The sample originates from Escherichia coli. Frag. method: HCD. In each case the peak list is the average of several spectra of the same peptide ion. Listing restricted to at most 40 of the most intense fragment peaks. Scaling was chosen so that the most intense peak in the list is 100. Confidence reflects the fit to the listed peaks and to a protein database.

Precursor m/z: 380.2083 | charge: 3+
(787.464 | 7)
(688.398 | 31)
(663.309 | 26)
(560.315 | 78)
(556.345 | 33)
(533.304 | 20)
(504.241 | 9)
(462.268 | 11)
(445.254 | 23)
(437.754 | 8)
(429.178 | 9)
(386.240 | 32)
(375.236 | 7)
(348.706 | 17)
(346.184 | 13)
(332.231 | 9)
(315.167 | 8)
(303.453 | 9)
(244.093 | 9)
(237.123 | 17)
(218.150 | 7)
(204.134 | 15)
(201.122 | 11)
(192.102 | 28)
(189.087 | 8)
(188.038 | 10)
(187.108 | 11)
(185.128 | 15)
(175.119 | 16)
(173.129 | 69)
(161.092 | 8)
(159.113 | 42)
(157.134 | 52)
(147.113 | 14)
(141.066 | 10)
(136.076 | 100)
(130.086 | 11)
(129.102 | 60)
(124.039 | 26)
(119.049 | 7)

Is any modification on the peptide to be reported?
No, none to report.

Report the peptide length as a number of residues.
Number of residues: 10.

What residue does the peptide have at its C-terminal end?
Residue: lysine (K).

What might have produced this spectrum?
- YTSVDQLKGK, very high

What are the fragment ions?
y1-H2O at 129.102, y1-NH3 at 130.086, imm Y at 136.076, y1 at 147.113, y2-NH3 at 187.108, y2 at 204.134, a2 at 237.123, y3 at 332.231, y8^2 at 437.754, y5-NH3 at 556.345, y6 at 688.398, y7 at 787.464

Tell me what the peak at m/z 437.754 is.
The signal at m/z 437.754 corresponds to y8^2, namely the last 8 residues (SVDQLKGK), charge 2+.